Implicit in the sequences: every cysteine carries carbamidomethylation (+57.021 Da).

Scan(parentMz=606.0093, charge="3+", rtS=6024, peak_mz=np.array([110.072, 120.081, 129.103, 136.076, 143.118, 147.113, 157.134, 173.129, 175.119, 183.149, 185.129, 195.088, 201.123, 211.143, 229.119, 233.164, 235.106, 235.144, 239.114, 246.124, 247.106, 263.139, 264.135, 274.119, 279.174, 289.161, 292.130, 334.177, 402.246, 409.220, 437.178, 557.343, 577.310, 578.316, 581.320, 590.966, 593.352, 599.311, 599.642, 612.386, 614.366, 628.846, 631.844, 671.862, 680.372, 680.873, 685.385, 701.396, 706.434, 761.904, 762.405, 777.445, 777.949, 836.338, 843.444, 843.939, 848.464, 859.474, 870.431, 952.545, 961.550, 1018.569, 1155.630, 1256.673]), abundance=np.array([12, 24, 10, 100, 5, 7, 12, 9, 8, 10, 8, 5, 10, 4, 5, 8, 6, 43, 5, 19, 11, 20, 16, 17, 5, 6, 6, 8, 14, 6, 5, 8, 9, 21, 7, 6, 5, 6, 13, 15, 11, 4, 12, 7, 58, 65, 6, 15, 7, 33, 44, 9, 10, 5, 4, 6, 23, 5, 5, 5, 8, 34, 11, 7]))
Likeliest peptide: VYAILTHGIFSGPAITR [99%]
PTMs: none; Share of listed intensity explained: 50%; Backbone bonds with an ion: 12 of 16; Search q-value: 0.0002; Taxon: Tenebrio molitor; Residues whose order the peaks leave open: V1-Y2, P13-T16
Ion assignments: 136.076 -> Imm-Y, 235.144 -> a2, 1018.569 -> y10, 120.081 -> Imm-F, 848.464 -> y8, 578.316 -> y11++, 263.139 -> b2, 274.119 -> internal FSG-H2O, 701.396 -> y7, 110.072 -> Imm-H, 157.134 -> internal AI-CO, 614.366 -> y6, 1155.630 -> y11, 777.949 -> y15++ isotope, 777.445 -> y15++, 175.119 -> y1, 334.177 -> b3, 557.343 -> y5, 185.129 -> internal AI, 961.550 -> y9, 1256.673 -> y12, 685.385 -> y13++, 292.130 -> internal FSG, 409.220 -> internal LTHG, 235.106 -> internal YA, 279.174 -> y5++, 239.114 -> internal TH, 195.088 -> internal HG, 628.846 -> y12++

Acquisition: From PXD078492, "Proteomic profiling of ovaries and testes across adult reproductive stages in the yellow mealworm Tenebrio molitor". The sample derives from Tenebrio molitor. Experimental condition: material: ovary; time: 1 days post-eclosion. Peptides were produced with trypsin as the protease. Fragmentation was carried out by HCD, with Q Exactive HF as the instrument.